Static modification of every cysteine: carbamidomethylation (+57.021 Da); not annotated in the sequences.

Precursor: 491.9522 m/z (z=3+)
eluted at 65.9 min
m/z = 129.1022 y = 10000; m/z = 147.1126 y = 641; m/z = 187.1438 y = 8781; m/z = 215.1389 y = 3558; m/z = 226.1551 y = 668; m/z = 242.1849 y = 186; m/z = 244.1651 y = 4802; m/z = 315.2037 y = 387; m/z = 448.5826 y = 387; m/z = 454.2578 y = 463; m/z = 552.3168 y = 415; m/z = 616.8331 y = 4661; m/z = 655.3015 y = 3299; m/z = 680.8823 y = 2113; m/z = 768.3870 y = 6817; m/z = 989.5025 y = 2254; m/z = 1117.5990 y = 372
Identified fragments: 129.10 (y1-H2O); 147.11 (y1); 226.16 (y2-H2O); 242.18 (b2); 244.17 (y2); 315.20 (y3); 454.26 (y11³⁺); 552.32 (y9²⁺); 616.83 (y10²⁺); 680.88 (y11²⁺)
Candidate sequences:
#1 LKEIYRNEIAPK (99%)
PTMs: none | Chemical formula: C67H112N18O19 | Calculated monoisotopic mass: 1472.8351 Da | Matched intensity: 49% | Bonds covered: 6 of 11 | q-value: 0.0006 | Protein match: Large ribosomal subunit protein uL5 (rplE, Q88QM3) | Measured neutral mass: 1472.835 Da | Order not fixed by the main ion series: I4-I9

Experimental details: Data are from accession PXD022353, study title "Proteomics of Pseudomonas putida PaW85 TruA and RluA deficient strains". The material is from Pseudomonas putida KT2440. The sample: strain: PaW85 (KT2440 isogenic); material: whole cells; genotype: truA deletion; medium: M9 glucose + casamino acids; time: mid-log phase. Proteins were cut into peptides with trypsin. Spectrometer: LTQ Orbitrap XL.